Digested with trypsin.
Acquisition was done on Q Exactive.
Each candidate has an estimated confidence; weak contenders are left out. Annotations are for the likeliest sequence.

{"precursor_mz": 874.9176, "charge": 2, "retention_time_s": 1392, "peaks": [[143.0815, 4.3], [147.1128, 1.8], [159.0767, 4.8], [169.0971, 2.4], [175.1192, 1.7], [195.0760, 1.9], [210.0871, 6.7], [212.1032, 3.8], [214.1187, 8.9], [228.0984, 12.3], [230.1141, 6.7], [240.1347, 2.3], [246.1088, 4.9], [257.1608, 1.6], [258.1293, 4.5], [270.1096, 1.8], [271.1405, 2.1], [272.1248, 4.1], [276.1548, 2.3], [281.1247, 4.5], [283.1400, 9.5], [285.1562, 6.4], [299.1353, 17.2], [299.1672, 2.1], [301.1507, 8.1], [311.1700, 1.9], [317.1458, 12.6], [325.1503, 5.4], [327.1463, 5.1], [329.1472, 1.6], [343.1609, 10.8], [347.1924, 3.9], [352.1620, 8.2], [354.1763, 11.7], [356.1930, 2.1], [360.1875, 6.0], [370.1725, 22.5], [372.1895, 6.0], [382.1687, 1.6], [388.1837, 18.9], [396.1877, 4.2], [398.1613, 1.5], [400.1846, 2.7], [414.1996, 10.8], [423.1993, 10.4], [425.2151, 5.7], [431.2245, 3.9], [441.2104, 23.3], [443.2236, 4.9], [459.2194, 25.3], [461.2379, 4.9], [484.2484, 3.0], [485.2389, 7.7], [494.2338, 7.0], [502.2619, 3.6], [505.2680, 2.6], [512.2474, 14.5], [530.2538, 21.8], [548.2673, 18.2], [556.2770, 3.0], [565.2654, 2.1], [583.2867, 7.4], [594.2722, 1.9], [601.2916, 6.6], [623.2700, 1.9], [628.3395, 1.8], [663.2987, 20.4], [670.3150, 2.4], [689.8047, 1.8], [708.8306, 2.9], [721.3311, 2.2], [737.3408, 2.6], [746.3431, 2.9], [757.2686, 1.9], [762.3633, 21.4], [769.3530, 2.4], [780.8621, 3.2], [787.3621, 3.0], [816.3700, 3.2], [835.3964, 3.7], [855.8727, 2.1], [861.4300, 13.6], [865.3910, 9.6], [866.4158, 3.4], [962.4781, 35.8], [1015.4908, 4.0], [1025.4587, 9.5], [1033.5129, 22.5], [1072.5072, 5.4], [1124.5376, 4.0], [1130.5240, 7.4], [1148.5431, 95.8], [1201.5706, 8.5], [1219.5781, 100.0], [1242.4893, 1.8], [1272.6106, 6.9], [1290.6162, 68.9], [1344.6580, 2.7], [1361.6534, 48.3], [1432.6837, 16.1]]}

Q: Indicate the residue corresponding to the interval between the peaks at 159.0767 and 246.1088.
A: With a residue mass of 87.0320, serine (S) matches the gap of 87.0321.

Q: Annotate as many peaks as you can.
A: y12 = 1219.5781 | y11 = 1148.5431 | y13 = 1290.6162 | y14 = 1361.6534 | y9 = 962.4781 | b6 = 459.2194 | b6-18 = 441.2104 | b5-18 = 370.1725 | y10 = 1033.5129 | b7 = 530.2538 | y7 = 762.3633 | y6 = 663.2987 | b5 = 388.1837 | y5 = 548.2673 | b4-18 = 299.1353 | y15 = 1432.6837 | b7-18 = 512.2474 | y8 = 861.4300 | b4 = 317.1458 | b3-18 = 228.0984 | internal AAA = 214.1187 | b14 = 1201.5706 | internal SAAA = 301.1507 | b8-18 = 583.2867 | y11-18 = 1130.5240 | y13-18 = 1272.6106 | internal SAA = 230.1141 | b8 = 601.2916 | internal AAAA = 285.1562 | a5 = 360.1875 | b3 = 246.1088 | y4 = 461.2379 | y4-18 = 443.2236 | b2 = 159.0767 | internal AA = 143.0815 | a6 = 431.2245 | y3 = 347.1924 | internal SAA-18 = 212.1032 | a7 = 502.2619 | b10 = 787.3621 | b10-18 = 769.3530 | y2 = 276.1548 | y1 = 147.1128 | internal AAAN[Deamidated] = 329.1472

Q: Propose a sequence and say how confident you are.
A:
1. ASSAAAAAN[Deamidated]ATVVDSNAEK: near certain, 99%

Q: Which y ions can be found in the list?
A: y1, y2, y3, y4, y5, y6, y7, y8, y9, y10, y11, y12, y13, y14 and y15.

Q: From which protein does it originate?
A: Protein TPLATE (TPLATE, F4J8D3), residues 276 to 294 (shared; other genes: 1).

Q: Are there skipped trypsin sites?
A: Zero missed sites.